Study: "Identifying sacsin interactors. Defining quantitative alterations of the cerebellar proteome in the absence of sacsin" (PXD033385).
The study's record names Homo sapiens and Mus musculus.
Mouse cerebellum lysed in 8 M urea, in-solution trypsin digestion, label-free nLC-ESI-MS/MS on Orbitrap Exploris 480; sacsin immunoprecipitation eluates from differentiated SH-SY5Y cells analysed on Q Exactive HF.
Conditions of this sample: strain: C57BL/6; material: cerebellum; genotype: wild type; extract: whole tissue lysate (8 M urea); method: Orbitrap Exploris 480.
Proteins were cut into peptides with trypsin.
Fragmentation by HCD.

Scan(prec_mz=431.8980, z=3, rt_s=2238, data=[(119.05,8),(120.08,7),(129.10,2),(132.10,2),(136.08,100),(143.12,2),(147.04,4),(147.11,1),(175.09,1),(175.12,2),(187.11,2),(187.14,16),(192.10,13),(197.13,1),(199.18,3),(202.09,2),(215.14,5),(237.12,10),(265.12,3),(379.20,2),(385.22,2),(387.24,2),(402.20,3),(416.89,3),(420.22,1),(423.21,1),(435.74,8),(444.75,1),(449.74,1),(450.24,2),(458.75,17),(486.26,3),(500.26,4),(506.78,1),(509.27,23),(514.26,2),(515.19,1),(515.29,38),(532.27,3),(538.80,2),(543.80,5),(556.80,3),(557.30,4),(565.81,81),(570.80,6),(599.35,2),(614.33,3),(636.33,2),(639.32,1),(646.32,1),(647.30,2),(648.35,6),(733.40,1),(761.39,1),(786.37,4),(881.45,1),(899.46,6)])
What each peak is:
* 132.10 = y1+
* 136.08 = immonium Y
* 187.14 = TL-CO internal
* 197.13 = TL-H2O internal
* 215.14 = TL internal
* 237.12 = a2+
* 265.12 = b2+
* 385.22 = LRD internal
* 402.20 = y6++
* 449.74 = y7-H2O++
* 450.24 = y7-NH3++
* 458.75 = y7++
* 506.78 = y8-NH3++
* 514.26 = y4-H2O+
* 515.29 = y8++
* 532.27 = y4+
* 556.80 = y9-H2O++
* 557.30 = y9-H2O++ isotope
* 565.81 = y9++
* 647.30 = y5+
* 786.37 = y6-NH3+
* 899.46 = y7-NH3+
Suggested sequence: YTLLRDRDEL, 0.99
PTMs: none
Precursor error: -0.2 ppm
Matched intensity: 71%
Residues the ladder does not order: R7-E9